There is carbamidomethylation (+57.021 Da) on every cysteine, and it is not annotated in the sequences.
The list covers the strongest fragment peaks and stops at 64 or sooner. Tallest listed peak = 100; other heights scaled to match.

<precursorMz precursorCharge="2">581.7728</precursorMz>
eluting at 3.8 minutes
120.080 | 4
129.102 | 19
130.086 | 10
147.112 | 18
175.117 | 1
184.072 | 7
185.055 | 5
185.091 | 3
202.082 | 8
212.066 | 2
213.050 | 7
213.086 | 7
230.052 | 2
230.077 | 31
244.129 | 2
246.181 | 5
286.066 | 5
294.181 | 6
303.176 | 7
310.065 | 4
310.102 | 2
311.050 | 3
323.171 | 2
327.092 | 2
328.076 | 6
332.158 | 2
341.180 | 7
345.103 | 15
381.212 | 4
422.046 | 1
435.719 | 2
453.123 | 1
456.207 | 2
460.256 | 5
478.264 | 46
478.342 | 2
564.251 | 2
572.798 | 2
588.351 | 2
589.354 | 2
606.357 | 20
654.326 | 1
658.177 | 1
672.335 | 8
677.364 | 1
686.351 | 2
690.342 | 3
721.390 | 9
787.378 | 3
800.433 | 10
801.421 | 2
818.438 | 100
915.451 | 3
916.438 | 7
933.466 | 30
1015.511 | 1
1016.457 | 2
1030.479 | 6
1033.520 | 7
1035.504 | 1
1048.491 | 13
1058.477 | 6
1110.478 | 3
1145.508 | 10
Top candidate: NDDPDKPSFK
Certainty: confident, 99%
Molecular formula: C50H75N13O19 | Calculated monoisotopic mass: 1161.5302 Da | Precursor error: +0.7 ppm | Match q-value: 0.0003 | Neutral mass: 1161.531 Da | Residues whose order the peaks leave open: none
Peak labels: {"Imm-F": 120.080, "y_1-H2O": 129.102, "y_1-NH3": 130.086, "y_1": 147.112, "internal PS": 185.091, "a_2": 202.082, "b_2-H2O": 212.066, "b_2-NH3": 213.050, "internal DP": 213.086, "b_2": 230.077, "internal DK": 244.129, "y_2": 294.181, "b_3-H2O": 327.092, "b_3-NH3": 328.076, "internal PSF": 332.158, "internal PDK": 341.180, "b_3": 345.103, "y_3": 381.212, "internal DPDK": 456.207, "y_4-H2O": 460.256, "y_4": 478.264, "y_5-H2O": 588.351, "y_5": 606.357, "internal PDKPSF": 672.335, "y_6": 721.390, "y_7-H2O": 800.433, "y_7": 818.438, "y_8-H2O": 915.451, "y_8-NH3": 916.438, "y_8": 933.466, "y_9-H2O": 1030.479, "y_9": 1048.491}

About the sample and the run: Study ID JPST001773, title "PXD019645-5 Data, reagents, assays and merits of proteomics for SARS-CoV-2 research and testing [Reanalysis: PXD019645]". Proteins were cut into peptides with trypsin. Acquisition instrument: Orbitrap Fusion Lumos.